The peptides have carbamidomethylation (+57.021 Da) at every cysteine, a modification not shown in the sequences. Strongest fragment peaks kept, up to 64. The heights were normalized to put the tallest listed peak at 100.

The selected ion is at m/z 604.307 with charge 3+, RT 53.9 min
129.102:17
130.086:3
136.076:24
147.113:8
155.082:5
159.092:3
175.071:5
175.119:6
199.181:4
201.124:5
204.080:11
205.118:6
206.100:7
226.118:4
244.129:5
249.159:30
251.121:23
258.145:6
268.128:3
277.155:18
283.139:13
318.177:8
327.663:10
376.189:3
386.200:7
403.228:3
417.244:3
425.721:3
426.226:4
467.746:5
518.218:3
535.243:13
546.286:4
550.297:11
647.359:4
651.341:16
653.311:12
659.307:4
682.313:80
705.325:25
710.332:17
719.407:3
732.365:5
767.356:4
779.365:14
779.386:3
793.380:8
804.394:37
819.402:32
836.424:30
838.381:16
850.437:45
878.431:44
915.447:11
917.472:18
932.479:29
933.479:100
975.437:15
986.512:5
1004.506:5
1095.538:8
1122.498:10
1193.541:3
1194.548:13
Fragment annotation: 147.11 is y1+ | 403.23 is y3+ | 550.30 is y4+ | 651.34 is y5+ | 836.42 is y7+ | 933.48 is y8+ | 535.24 is b4+ | 268.13 is b4++ | 682.31 is b5+ | 779.37 is b6+ | 878.43 is b7+ | 129.10 is y1-H2O+ | 130.09 is y1-NH3+ | 258.15 is y2-NH3+ | 386.20 is y3-NH3+ | 819.40 is y7-NH3+ | 518.22 is b4-NH3+ | 204.08 is a2+ | 850.44 is a7+ | 155.08 is int. PG | 283.14 is int. PGQ
Peptide candidates:
#1 CAFRFPVPGQTFQQK (confidence 0.99)
Calculated mass: 1809.8985 Da
Matched intensity: 52%
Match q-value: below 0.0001
Source protein: YCII-related domain-containing protein (SMACR_05525, A0A8S8ZXJ2)
Position in protein: 175-189
Taxon: Sordaria macrospora
Neutral mass: 1809.899 Da
Order not shown by the fragments: C1-R4, G9-Q10
Looks chimeric with: IYLSWEVNGK/2 at m/z 604.82, with 277.16 is b2+ | 318.18 is y3+ | 417.24 is y4+ | 546.29 is y5+ | 732.37 is y6+ | 932.48 is y8+ | 1095.54 is y9+

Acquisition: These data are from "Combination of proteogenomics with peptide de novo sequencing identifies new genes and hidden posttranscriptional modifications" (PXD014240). The biological source of the sample is Sordaria macrospora. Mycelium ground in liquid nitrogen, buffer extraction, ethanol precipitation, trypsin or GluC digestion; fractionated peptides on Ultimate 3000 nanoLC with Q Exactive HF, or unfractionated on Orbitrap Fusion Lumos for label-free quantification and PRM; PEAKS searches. Sample details: strain: R19027 (wild type); genotype: wild type; genome: PRJNA391581; material: mycelium; time: 7 days; medium: BMM liquid medium; method: trypsin digestion, pH 8. Digest: trypsin.